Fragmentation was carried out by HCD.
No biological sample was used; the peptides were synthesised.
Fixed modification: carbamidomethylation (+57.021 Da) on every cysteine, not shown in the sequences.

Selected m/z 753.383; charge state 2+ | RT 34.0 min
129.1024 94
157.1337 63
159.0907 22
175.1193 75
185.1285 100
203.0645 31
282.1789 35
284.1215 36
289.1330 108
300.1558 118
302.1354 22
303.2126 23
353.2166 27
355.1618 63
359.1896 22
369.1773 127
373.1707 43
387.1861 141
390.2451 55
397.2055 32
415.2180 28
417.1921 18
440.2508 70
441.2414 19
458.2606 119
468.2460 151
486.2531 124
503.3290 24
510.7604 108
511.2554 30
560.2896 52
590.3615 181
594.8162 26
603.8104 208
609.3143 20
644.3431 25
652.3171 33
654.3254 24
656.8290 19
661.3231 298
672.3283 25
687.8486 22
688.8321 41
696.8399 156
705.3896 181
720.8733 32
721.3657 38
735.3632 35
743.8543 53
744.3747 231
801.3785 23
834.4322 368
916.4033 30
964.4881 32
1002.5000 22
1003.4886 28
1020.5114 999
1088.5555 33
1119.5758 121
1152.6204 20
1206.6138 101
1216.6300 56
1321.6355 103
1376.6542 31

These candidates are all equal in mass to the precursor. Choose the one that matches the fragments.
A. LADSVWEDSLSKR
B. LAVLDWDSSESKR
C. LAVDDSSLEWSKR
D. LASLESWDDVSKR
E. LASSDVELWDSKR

The answer is A.

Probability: 99%
Peak annotations: {"1020.5114": "y(8)", "834.4322": "y(7)", "661.3231": "y(11)++", "744.3747": "parent-H2O++", "603.8104": "y(10)++", "590.3615": "y(5)", "705.3896": "y(6)", "696.8399": "y(12)++", "468.2460": "b(5)-H2O", "387.1861": "b(4)", "369.1773": "b(4)-H2O", "486.2531": "b(5)", "1119.5758": "y(9)", "458.2606": "a(5)", "300.1558": "b(3)", "510.7604": "y(8)++", "1321.6355": "y(11)", "1206.6138": "y(10)", "185.1285": "b(2)", "175.1193": "y(1)", "157.1337": "a(2)", "390.2451": "y(3)", "560.2896": "y(9)++", "373.1707": "internal ADSV", "284.1215": "internal DSV-H2O", "652.3171": "y(11)-H2O++", "203.0645": "internal DS", "916.4033": "b(8)", "1003.4886": "y(8)-NH3", "672.3283": "b(6)", "644.3431": "a(6)", "503.3290": "y(4)", "654.3254": "b(6)-H2O", "303.2126": "y(2)", "801.3785": "b(7)", "1002.5000": "y(8)-H2O", "159.0907": "imm W", "302.1354": "internal DSV", "359.1896": "a(4)"}